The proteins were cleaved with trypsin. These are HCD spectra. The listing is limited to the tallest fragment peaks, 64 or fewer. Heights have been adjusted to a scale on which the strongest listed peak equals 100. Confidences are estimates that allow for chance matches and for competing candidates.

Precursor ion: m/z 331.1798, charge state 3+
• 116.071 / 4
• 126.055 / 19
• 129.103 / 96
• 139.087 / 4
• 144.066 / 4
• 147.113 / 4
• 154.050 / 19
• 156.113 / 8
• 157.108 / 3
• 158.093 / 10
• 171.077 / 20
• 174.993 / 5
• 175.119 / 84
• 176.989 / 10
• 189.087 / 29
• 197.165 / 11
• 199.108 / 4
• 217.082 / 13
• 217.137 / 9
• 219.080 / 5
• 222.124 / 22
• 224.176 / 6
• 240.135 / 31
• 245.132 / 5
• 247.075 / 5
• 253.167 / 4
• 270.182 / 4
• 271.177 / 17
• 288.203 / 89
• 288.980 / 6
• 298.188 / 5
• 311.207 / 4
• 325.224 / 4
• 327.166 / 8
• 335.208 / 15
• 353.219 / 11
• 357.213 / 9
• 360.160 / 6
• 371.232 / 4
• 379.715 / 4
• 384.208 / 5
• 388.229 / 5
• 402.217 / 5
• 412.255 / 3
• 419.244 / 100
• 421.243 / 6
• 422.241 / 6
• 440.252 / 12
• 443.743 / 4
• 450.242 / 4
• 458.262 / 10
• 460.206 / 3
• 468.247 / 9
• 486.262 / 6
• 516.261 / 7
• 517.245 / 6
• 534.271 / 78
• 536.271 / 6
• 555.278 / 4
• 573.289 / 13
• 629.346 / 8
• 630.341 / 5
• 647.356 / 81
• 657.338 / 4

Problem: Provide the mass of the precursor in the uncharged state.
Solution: The value is 990.518 Da, the product of (m/z − 1.00728) and 3.

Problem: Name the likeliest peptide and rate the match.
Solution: {"SEKLDMIR": "near certain"}

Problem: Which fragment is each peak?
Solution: [(175.119, "y1"), (288.203, "y2"), (419.244, "y3"), (534.271, "y4"), (647.356, "y5"), (388.229, "y6^2+"), (217.082, "b2"), (458.262, "b4"), (573.289, "b5"), (157.108, "y1-18"), (158.093, "y1-17"), (271.177, "y2-17"), (402.217, "y3-17"), (516.261, "y4-18"), (517.245, "y4-17"), (629.346, "y5-18"), (379.715, "y6-17^2+"), (443.743, "y7-18^2+"), (327.166, "b3-18"), (440.252, "b4-18"), (555.278, "b5-18"), (189.087, "a2"), (217.137, "int(MI-28)"), (219.080, "int(DM-28)"), (245.132, "int(MI)"), (247.075, "int(DM)"), (353.219, "int(EKL-18)"), (357.213, "int(KLD)"), (360.160, "int(LDM)"), (371.232, "int(EKL)")]

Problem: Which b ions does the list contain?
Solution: b2, b4 and b5.

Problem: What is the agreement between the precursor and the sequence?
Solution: Since the calculated m/z is 331.1795, the error works out to +0.8 ppm.